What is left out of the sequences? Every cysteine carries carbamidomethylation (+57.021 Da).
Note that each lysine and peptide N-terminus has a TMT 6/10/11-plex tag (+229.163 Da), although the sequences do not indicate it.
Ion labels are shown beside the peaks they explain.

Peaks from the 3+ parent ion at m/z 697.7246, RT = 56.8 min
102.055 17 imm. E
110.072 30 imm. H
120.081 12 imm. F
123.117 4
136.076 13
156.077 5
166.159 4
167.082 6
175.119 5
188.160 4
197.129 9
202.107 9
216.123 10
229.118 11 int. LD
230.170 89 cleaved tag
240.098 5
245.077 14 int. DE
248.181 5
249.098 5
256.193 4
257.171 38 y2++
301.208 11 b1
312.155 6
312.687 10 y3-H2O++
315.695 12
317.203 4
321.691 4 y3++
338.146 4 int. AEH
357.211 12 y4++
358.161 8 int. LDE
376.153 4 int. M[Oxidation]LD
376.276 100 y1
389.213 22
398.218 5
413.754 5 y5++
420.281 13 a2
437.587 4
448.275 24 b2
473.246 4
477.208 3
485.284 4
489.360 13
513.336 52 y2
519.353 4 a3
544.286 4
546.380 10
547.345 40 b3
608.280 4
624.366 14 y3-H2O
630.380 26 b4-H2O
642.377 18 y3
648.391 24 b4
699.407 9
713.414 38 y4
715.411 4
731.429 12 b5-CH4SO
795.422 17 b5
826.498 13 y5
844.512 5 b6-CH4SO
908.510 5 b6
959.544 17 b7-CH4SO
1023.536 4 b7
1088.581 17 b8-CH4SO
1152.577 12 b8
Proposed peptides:
1. AFVTM[Oxidation]LDELLAEHK (prob. 99%)
Mods: oxidation on M5
Elemental formula: C89[13C]8H157N19[15N]2O27S
Error: +1.5 ppm
Intensity explained: 79%
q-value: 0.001
Taxon: Mus musculus
Observed mass: 2090.152 Da
Order taken from the database: none

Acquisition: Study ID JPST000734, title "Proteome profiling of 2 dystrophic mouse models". Sample from Mus musculus. Experimental condition: strain: C57BL/6 background; material: tibialis anterior muscle; health: mixed: healthy and Duchenne muscular dystrophy models; multiplexed genotypes: wild type, mdx, mdx52 (3 mice each); fraction: IEF fraction 64. Peptides were produced with trypsin as the protease. Measured on Q Exactive (HCD).